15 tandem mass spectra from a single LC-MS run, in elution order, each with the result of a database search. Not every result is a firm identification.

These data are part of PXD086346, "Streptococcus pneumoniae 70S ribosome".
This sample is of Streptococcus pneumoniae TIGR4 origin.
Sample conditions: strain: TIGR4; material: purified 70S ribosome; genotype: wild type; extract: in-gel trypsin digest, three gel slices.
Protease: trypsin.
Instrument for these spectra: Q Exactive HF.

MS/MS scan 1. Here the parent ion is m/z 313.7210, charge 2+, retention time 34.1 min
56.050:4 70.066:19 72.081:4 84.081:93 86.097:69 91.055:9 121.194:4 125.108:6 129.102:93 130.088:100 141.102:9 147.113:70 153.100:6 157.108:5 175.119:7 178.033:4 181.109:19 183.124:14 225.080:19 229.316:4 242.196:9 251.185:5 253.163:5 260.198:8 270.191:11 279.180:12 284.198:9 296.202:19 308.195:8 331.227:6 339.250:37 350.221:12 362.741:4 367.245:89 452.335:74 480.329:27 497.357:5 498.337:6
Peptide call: unknown

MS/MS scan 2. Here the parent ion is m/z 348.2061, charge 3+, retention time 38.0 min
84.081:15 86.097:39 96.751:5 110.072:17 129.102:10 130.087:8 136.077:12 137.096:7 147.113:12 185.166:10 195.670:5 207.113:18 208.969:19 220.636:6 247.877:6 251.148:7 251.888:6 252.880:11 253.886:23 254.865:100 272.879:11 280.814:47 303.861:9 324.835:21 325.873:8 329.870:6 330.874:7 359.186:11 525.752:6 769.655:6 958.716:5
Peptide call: no peptide assigned

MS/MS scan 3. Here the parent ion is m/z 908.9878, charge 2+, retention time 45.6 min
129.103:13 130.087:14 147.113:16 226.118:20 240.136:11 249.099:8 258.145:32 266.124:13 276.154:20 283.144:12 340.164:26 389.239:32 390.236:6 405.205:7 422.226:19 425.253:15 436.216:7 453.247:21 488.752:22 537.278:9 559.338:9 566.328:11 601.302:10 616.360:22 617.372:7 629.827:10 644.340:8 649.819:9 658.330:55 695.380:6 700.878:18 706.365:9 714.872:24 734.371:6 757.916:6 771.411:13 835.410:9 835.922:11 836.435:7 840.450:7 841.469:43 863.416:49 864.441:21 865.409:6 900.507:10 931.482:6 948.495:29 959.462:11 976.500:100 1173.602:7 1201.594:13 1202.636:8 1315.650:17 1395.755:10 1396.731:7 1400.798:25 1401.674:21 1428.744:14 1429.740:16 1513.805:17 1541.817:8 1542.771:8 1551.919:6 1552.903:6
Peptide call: HQRPTNELPQGGIIEK, confident
Annotation:
mz,ion
129.103,y1-H2O
130.087,y1-NH3
147.113,y1
226.118,int. PQ
249.099,b2-NH3
258.145,y2-H2O
266.124,b2
276.154,y2
340.164,int. PQGG
389.239,y3
405.205,b3-NH3
422.226,b3
453.247,int. PQGGI
488.752,b8^2+
537.278,b9^2+
559.338,y5
566.328,int. PQGGII
601.302,b10^2+
616.360,y6
629.827,b11^2+
649.819,b12-NH3^2+
658.330,b12^2+
706.365,b13-NH3^2+
714.872,b13^2+
734.371,b6
771.411,b14^2+
835.922,b15^2+
840.450,y15^2+
841.469,y8
863.416,b7
948.495,a8
959.462,b8-NH3
976.500,b8
1201.594,b10
1315.650,b12
1395.755,y13
1428.744,b13
1429.740,b13 13C
1541.817,b14

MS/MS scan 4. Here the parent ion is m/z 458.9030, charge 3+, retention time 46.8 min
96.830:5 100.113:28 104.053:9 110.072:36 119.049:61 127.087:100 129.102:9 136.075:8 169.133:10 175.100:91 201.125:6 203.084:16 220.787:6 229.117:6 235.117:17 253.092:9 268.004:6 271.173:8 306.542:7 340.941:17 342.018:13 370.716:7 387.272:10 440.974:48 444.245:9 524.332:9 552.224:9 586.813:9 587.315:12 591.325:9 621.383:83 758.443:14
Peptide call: AMADLDHPHIVR, probable
Annotation:
mz,ion
104.053,M immonium
110.072,H immonium
203.084,b2
387.272,y3
524.332,y4
586.813,y10^2+
587.315,y10^2+ 13C
621.383,y5
758.443,y6

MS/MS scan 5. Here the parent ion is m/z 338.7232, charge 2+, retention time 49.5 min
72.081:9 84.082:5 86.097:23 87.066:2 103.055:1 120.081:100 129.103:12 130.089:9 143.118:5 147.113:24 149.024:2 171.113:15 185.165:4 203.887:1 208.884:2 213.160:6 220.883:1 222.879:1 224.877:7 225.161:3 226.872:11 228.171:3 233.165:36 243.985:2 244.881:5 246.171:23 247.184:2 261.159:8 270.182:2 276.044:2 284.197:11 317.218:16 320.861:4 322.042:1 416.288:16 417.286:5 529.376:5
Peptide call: none found

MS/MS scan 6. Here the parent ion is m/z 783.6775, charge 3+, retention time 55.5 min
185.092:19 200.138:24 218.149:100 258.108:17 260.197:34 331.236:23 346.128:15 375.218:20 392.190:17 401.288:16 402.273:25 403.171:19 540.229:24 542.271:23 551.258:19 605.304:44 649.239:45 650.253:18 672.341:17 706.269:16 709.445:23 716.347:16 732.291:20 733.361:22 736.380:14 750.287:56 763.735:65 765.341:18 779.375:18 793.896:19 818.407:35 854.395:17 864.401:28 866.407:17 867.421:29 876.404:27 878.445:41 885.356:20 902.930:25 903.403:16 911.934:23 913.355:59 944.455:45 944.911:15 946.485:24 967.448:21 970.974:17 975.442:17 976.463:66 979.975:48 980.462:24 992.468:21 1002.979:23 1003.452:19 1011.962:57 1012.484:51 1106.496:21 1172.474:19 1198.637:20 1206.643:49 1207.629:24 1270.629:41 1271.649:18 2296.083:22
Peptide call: RMDMDTYTTGANQMQTEDLK, confident
Annotation:
mz,ion
260.197,y2
375.218,y3
403.171,b3
605.304,y5
649.239,b5
716.347,y6-NH3
732.291,b6-H2O
733.361,y6
750.287,b6
864.401,y7
885.356,a7
913.355,b7
975.442,y8-NH3
992.468,y8
1106.496,y9
1172.474,b10

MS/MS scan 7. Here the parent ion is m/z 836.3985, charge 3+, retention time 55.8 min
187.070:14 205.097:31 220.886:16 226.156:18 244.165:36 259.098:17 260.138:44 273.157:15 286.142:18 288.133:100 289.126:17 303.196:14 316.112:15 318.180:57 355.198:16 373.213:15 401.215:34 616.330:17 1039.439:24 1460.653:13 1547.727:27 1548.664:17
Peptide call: FGLIDGEEVSEQDTENKKDEPK, probable
Annotation:
mz,ion
205.097,b2
226.156,y2-H2O
244.165,y2
286.142,int. IDG
316.112,int. GEE
318.180,b3
355.198,y3-H2O
373.213,y3
616.330,y5
1547.727,y13

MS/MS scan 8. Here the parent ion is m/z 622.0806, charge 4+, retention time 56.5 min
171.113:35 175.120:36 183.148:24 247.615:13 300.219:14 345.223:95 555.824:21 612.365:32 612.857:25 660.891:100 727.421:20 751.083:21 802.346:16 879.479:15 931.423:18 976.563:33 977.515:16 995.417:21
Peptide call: AVEM(ox)DRFDGKPLINRPVADGIR, probable
Annotation:
mz,ion
171.113,b2
175.120,y1
345.223,y3
555.824,y10^2+
612.365,y11^2+
660.891,y12^2+

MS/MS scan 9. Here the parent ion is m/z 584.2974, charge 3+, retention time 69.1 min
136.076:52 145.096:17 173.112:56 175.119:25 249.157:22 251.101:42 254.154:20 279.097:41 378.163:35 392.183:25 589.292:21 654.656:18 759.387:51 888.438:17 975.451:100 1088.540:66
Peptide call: ATVDYIISEGLYNHR, probable
Annotation:
mz,ion
136.076,Y immonium
145.096,a2
175.119,y1
251.101,int. DY-CO
254.154,b3-H2O
279.097,int. DY
378.163,int. VDY
392.183,int. DYI
589.292,y4
759.387,y6
888.438,y7
975.451,y8
1088.540,y9

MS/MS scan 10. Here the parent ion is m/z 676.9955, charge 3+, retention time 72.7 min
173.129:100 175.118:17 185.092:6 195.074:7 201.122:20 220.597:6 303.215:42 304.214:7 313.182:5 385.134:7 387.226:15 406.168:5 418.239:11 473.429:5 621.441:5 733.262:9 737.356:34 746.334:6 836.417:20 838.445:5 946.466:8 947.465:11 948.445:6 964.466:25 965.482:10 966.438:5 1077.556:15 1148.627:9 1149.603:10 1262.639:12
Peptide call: none found

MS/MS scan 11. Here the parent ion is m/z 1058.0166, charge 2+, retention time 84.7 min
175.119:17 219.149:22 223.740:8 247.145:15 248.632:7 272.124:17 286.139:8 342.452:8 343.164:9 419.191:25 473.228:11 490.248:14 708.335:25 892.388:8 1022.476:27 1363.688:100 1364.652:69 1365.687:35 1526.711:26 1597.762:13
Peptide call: FVGDVAYPMISNLPFSSDR, probable
Annotation:
mz,ion
175.119,y1
219.149,a2
247.145,b2
272.124,int. VGD
286.139,int. DVA
343.164,int. GDVA
419.191,b4
708.335,y6
1022.476,y9
1363.688,y12
1526.711,y13
1597.762,y14

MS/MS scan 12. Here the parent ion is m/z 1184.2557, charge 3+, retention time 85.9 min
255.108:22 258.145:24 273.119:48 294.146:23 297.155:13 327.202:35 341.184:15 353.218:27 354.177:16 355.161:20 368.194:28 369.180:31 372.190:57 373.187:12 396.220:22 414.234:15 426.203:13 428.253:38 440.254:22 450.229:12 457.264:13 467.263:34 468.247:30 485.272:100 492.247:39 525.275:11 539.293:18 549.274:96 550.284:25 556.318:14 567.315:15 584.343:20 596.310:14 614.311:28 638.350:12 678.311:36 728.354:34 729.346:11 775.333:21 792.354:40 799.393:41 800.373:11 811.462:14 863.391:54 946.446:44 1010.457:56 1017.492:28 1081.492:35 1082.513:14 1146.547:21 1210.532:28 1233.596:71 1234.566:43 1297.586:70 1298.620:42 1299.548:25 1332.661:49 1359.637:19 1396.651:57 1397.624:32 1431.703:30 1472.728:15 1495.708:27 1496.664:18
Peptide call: VLNSAVANAENNFGLDKANLVVSEAFANEGPTM(ox)K, probable
Annotation:
mz,ion
255.108,int. NSA-H2O
258.145,int. SAV
273.119,int. NSA
294.146,y2
327.202,b3
372.190,int. NSAV
396.220,b4-H2O
414.234,b4
428.253,y4-CH4SO
467.263,b5-H2O
468.247,b5-NH3
485.272,b5
492.247,y4
549.274,y5
567.315,b6-NH3
584.343,b6
614.311,y6-CH4SO
638.350,b7-NH3
678.311,y6
728.354,y7-CH4SO
775.333,y7-NH3
792.354,y7
799.393,y8-CH4SO
863.391,y8
1010.457,y9
1017.492,y10-CH4SO
1081.492,y10
1146.547,y11-CH4SO
1210.532,y11
1297.586,y12
1396.651,y13
1431.703,y14-CH4SO
1495.708,y14

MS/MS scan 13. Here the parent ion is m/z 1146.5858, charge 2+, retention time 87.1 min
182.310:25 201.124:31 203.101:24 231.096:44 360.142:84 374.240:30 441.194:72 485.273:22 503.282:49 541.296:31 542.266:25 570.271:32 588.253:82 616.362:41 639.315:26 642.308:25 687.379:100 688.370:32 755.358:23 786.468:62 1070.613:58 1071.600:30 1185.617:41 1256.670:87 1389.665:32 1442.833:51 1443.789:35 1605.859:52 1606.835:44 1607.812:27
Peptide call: DLTEEVYSVADGQVVALEQVK, probable
Annotation:
mz,ion
201.124,a2
203.101,int. TE-CO
231.096,int. TE
360.142,int. TEE
374.240,y3
441.194,b4-H2O
485.273,y4-H2O
503.282,y4
588.253,b5
616.362,y5
786.468,y7
1070.613,y10
1256.670,y12
1605.859,y15

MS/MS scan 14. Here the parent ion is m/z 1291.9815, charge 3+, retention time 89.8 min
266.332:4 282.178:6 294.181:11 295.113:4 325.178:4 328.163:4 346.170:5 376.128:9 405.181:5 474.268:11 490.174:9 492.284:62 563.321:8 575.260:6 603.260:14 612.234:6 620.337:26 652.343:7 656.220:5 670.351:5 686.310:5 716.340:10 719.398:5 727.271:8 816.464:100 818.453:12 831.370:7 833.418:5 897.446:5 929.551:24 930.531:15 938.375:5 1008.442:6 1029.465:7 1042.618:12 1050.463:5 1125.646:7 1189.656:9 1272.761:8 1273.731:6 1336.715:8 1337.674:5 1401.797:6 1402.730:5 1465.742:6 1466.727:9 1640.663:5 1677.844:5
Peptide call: not identified
A peptide near this m/z would explain some peaks: VLPTPM(ox)MNIINGGSHSDAPIAFQEFM(ox)ILPVGAPTFK, 3+, precursor 1291.65. Ions: y2 294.181, y4 492.284, y5 563.321, y6 620.337, y8 816.464, y9 929.551

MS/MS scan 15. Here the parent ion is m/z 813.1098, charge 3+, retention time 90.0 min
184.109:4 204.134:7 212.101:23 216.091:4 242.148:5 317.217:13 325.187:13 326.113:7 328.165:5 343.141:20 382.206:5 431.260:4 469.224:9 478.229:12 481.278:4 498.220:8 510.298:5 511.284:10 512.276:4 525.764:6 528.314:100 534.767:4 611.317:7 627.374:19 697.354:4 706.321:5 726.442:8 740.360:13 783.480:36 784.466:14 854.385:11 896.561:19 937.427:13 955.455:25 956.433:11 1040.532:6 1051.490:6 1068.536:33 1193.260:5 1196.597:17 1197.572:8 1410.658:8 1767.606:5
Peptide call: RPEDIENTLQMTLLGVVPNLGK, confident
Annotation:
mz,ion
184.109,int. PN-CO
204.134,y2
212.101,int. PN
242.148,int. LQ
317.217,y3
325.187,int. PNL
382.206,int. PNLG
431.260,y4
469.224,b8-H2O^2+
478.229,b8^2+
511.284,y5-NH3
525.764,b9-H2O^2+
528.314,y5
534.767,b9^2+
611.317,b5
627.374,y6
706.321,b12-NH3^2+
726.442,y7
740.360,b6
783.480,y8
854.385,b7
896.561,y9
937.427,b8-H2O
955.455,b8
1040.532,a9
1051.490,b9-NH3
1068.536,b9
1196.597,b10
1410.658,b12-H2O